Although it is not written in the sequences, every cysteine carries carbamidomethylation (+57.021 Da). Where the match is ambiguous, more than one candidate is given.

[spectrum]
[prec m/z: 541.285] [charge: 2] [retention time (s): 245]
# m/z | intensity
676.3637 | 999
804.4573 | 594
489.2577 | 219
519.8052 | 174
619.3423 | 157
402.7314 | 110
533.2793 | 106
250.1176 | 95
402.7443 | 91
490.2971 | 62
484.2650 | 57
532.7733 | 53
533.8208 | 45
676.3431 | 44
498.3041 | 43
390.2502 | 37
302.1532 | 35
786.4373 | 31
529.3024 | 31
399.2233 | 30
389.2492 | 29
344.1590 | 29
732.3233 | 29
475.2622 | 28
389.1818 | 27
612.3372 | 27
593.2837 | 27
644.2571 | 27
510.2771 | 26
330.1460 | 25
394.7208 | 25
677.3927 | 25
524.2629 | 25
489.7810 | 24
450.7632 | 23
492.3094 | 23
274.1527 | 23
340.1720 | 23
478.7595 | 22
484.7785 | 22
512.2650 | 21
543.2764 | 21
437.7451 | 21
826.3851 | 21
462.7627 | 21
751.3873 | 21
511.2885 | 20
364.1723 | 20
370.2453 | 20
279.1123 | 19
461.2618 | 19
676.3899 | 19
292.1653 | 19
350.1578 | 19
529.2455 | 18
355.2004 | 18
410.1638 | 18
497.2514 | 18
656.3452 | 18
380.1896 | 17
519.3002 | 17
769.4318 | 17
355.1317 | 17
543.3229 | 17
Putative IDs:
  NYKGETITR	0.99
Molecular formula: C46H76N14O16
Intensity explained: 57%
Measured neutral mass: 1080.555 Da
Order not fixed by the main ion series: I7-R9
Fragment annotation: y3 at 389.2492, y4 at 490.2971, y5 at 619.3423, y6 at 676.3637, y7 at 804.4573, y7^2 at 402.7314, y8^2 at 484.2650, y7-H2O at 786.4373, y8-H2O^2 at 475.2622, b3-NH3 at 389.1818, a2 at 250.1176, p-NH3^2 at 532.7733, internal YK at 292.1653

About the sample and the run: The sample is from Adineta vaga. Recorded for this sample: material: whole animal soluble protein extract. Proteins were digested with trypsin. MS instrument: timsTOF Pro.